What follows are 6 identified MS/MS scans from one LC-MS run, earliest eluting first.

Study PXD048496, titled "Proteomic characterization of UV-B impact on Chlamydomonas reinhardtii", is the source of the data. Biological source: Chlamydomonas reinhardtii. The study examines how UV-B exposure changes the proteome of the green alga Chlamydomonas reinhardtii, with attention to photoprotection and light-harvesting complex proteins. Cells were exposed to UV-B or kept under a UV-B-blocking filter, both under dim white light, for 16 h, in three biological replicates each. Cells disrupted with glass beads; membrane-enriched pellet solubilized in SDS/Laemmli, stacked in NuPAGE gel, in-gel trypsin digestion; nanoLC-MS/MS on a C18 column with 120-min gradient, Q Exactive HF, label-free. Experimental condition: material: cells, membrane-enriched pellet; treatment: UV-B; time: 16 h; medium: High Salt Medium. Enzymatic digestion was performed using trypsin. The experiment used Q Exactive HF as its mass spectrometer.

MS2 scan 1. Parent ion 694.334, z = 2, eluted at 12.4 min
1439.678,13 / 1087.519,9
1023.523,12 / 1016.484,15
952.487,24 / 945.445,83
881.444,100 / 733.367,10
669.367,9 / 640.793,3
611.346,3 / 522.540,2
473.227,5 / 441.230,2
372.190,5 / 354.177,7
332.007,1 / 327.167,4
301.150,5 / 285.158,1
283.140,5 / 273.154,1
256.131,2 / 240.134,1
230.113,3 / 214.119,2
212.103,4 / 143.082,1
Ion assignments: 143.08 int. AA | 212.10 b3-H2O | 214.12 int. AAA | 230.11 b3 | 240.13 int. AAP | 273.15 a4 | 283.14 b4-H2O | 285.16 int. AAAA | 301.15 b4 | 354.18 b5-H2O | 372.19 b5 | 441.23 y9-CH4SO 2+ | 473.23 y9 2+ | 669.37 y7-CH4SO | 733.37 y7 | 881.44 y9-CH4SO | 945.45 y9 | 952.49 y10-CH4SO | 1016.48 y10 | 1023.52 y11-CH4SO | 1087.52 y11
Putative IDs:
  ASAAAAPDVM[+15.9949]AGPSR, 90%
Modifications: oxidation on M10; Molecular formula: C56H94N18O21S; Explained intensity: 92%; Bonds covered: 5 of 14; Protein match: Cytochrome c synthesis 5 protein (CCS5, D3K371); Residues: 231-245

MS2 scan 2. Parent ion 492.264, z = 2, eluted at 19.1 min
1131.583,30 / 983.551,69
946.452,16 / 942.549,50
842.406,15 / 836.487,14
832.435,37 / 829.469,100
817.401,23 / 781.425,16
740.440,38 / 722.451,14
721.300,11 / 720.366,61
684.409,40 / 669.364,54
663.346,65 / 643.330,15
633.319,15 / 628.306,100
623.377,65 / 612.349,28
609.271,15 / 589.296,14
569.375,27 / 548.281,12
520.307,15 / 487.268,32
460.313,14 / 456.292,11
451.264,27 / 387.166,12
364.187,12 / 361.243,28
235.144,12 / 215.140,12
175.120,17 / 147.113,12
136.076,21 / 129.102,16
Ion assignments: 129.10 y1-H2O | 136.08 Y immonium | 147.11 y1 | 361.24 y3 | 460.31 y4 | 623.38 y5 | 722.45 y6 | 836.49 y7
Putative IDs:
  M[+15.9949]NVYVTLK, 90%
Modifications: oxidation on M1; Molecular formula: C44H74N10O13S; Explained intensity: 16%; Bonds covered: 6 of 7
Likely co-fragmented peptide: VRQEDVDSPLC[+57.0215]AVRPVK, 4+, precursor 492.76. Ions: 628.31 b5 | 829.47 y7 | 842.41 b7 | 942.55 y8

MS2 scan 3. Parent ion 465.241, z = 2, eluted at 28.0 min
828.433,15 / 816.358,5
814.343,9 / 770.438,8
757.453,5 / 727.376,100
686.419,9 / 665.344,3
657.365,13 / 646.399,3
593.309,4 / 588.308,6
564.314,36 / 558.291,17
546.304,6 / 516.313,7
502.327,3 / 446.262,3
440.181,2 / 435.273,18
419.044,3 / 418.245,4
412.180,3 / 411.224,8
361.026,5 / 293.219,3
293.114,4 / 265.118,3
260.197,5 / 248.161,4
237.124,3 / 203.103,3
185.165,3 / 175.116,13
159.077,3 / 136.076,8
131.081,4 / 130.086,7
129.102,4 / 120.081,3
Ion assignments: 120.08 F immonium | 136.08 Y immonium | 175.12 y1 | 203.10 b2 | 237.12 int. TY-CO | 265.12 int. TY | 293.11 int. YE | 418.25 y3-NH3 | 435.27 y3 | 440.18 int. YEF | 546.30 y4-H2O | 564.31 y4 | 727.38 y5 | 828.43 y6
Putative IDs:
  TTYEFLR, 99%
Modifications: none; Molecular formula: C43H64N10O13; Explained intensity: 60%; Bonds covered: 5 of 6; Protein match: asparagine--tRNA ligase (CHLRE_03g193800v5, A0A2K3DYJ4); Residues: 72-78

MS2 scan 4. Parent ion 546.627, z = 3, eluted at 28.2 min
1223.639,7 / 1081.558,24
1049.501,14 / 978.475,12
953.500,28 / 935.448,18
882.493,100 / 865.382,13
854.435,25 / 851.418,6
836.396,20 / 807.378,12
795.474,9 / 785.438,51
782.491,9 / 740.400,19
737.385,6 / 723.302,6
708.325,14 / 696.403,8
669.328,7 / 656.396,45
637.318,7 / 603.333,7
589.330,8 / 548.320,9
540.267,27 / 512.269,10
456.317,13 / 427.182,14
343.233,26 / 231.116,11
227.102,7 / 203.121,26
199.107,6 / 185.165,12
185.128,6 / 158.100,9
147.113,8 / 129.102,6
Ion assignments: 129.10 y1-H2O | 147.11 y1 | 203.12 a2 | 231.12 b2 | 603.33 y5 | 737.39 b15-H2O 2+ | 740.40 y6 | 854.44 y7 | 953.50 y8 | 1081.56 y10 | 1223.64 y12
Putative IDs:
  MVLAAAGAVNHDELVK, 99%
Modifications: none; Molecular formula: C71H120N20O22S; Explained intensity: 25%; Bonds covered: 8 of 15; Protein match: mitochondrial processing peptidase (CHLRE_12g523850v5, A8J5P7); Residues: 241-256

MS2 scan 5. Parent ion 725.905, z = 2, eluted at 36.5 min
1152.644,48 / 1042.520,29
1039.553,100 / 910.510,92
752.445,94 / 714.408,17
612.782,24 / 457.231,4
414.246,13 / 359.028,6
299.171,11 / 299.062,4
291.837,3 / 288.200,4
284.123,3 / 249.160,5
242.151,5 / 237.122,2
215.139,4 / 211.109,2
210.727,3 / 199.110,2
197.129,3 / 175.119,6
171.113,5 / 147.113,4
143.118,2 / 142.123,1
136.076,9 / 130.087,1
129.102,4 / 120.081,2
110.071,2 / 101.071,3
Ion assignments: 101.07 Q immonium | 143.12 a2 | 171.11 b2 | 175.12 y1 | 242.15 int. LQ | 299.17 b3 | 414.25 y4 | 752.45 y7 | 910.51 y9 | 1039.55 y10 | 1152.64 y11
Putative IDs:
  GLQLEGTPLQPAAR, 99%
Modifications: none; Molecular formula: C63H107N19O20; Explained intensity: 73%; Bonds covered: 7 of 13; Protein match: Thiaminase-2/PQQC domain-containing protein (CHLRE_09g407600v5, A0A2K3DFF7); Residues: 95-108

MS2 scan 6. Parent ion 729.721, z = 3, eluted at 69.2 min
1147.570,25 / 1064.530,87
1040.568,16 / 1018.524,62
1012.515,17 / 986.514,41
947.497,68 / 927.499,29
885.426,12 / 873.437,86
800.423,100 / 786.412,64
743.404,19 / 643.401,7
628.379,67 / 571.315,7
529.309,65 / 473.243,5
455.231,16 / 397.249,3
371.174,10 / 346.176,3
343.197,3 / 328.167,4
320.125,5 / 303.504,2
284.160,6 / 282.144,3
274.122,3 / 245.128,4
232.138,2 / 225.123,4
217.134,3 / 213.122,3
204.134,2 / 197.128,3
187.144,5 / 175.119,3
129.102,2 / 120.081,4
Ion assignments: 120.08 F immonium | 175.12 y1 | 187.14 a2 | 197.13 b2-H2O | 232.14 y2 | 274.12 int. IC[+57.0215] | 284.16 int. VPS | 320.13 int. FGD | 343.20 int. VDK | 371.17 int. PIC[+57.0215] | 529.31 y5 | 628.38 y6 | 743.40 y7 | 800.42 y8 | 927.50 b8 | 947.50 y9 | 1018.52 y10 | 1040.57 b9 | 1147.57 y11
Putative IDs:
  ITVDKPIC[+57.0215]IEAFGDVPSLGR, 99%
Modifications: carbamidomethylation on C8; Molecular formula: C97H159N25O30S; Explained intensity: 57%; Bonds covered: 10 of 19; Protein match: Tr-type G domain-containing protein (CHLRE_06g284750v5, A0A2K3DPW5); Residues: 533-552